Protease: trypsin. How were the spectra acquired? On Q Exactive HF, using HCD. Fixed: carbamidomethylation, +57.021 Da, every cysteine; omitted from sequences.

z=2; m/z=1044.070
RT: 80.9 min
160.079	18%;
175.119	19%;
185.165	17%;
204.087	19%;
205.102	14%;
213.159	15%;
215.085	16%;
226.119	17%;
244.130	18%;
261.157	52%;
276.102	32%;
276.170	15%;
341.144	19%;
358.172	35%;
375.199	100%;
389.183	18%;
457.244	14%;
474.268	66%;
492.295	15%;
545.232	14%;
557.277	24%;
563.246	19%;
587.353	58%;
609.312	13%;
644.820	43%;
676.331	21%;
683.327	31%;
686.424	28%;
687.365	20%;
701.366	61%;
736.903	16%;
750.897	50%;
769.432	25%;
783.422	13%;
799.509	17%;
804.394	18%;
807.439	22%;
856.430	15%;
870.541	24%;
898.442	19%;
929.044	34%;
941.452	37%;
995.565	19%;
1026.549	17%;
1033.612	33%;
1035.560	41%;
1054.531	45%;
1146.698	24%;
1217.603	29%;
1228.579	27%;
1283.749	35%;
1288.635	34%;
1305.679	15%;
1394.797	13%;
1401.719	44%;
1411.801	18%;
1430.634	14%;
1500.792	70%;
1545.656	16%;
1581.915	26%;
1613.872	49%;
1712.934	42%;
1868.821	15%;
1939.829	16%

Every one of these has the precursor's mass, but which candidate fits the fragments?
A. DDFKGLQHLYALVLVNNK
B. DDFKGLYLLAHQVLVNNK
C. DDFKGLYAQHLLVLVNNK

Option A.

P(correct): 99%
Annotated peaks: 261.16 y2 +NK | 375.20 y3 +N | 474.27 y4 +V | 587.35 y5 +L | 686.42 y6 +V | 799.51 y7 +L | 870.54 y8 +A | 1033.61 y9 +Y | 1146.70 y10 +L | 1283.75 y11 +H | 1411.80 y12 +Q | 1581.92 y14 +GL | 929.04 y16++ +FK | 563.25 b5 | 676.33 b6 +L | 804.39 b7 +Q | 941.45 b8 +H | 1054.53 b9 +L | 1217.60 b10 +Y | 1288.64 b11 +A | 644.82 b11++ | 1401.72 b12 +L | 701.37 b12++ | 1500.79 b13 +V | 750.90 b13++ | 1613.87 b14 +L | 807.44 b14++ | 1712.93 b15 +V | 244.13 y2-NH3 | 358.17 y3-NH3 | 457.24 y4-NH3 | 1394.80 y12-NH3 | 545.23 b5-H2O | 1035.56 precursor-NH3++ | 185.17 int. LV-CO | 213.16 int. LV | 276.17 int. FK | 492.30 int. LQHL